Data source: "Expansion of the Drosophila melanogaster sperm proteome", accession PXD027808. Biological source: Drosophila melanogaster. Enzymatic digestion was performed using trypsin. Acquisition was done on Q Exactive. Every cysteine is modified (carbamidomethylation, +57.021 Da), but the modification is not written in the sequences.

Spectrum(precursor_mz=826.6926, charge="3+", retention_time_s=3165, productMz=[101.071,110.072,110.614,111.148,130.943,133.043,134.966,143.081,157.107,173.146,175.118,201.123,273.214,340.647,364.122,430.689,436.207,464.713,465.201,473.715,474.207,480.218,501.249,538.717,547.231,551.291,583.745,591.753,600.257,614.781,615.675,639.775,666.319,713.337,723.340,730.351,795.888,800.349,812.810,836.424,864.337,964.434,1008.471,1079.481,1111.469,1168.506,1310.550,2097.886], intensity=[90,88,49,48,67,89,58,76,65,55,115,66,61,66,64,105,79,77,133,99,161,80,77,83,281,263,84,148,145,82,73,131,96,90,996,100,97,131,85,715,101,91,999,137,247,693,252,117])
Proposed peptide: QDHVHIM[Oxidation]SM[Oxidation]AQCGDLGDVYNR
Est. probability: 99%
Alternative assignments: none close
Modifications: oxidation on M7 and oxidation on M9; Elemental formula: C100H156N32O36S3; Theoretical neutral mass: 2477.0522 Da; Cleavages seen: 12 of 20; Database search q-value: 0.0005; From protein: arginine kinase (Argk3, Q9VF23); Protein positions: 318-338; Protein's organism: Drosophila melanogaster; Residues the ladder does not order: Q1-H3, H5-S8, G13-D14, V18-N20
Fragment matches: a1 101.071 | imm. H 110.072 | imm. C(cam) 133.043 | y1-H2O 157.107 | y1 175.118 | b3-NH3 364.122 | b7-NH3^2 430.689 | b8-H2O^2 473.715 | b8-NH3^2 474.207 | b4 480.218 | b9-H2O^2 547.231 | y4 551.291 | b10^2 591.753 | b5-NH3 600.257 | y11-H2O^2 639.775 | y5 666.319 | b6-NH3 713.337 | y6 723.340 | b14-H2O^2 812.810 | y7 836.424 | b8 964.434 | y9 1008.471 | b9 1111.469 | y10 1168.506 | b11 1310.550 | y18 2097.886